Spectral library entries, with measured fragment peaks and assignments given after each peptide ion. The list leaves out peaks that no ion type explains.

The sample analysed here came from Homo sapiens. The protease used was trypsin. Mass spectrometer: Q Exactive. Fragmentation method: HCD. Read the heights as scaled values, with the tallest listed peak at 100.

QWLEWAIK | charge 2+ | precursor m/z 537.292
101.071 16 a1+
102.055 28 imm E
129.102 64 y1-H2O+
130.086 64 y1-NH3+
147.113 100 y1+
159.092 64 imm W
243.133 25 int LE
258.123 33 int WA
260.197 59 y2+
287.150 27 a2+
297.134 44 b2-H2O+
298.116 35 b2-NH3+
331.234 52 y3+
369.156 18 int EWA-H2O
387.164 29 int EWA
410.218 22 b3-H2O+
429.212 28 int WLE
500.249 32 int LEWA
517.313 61 y4+
528.288 39 prec-H2O++
539.259 34 b4-H2O+
628.343 17 y5-H2O+
646.356 54 y5+
725.338 29 b5-H2O+
759.438 57 y6+
796.373 48 b6-H2O+
Conf.: 99%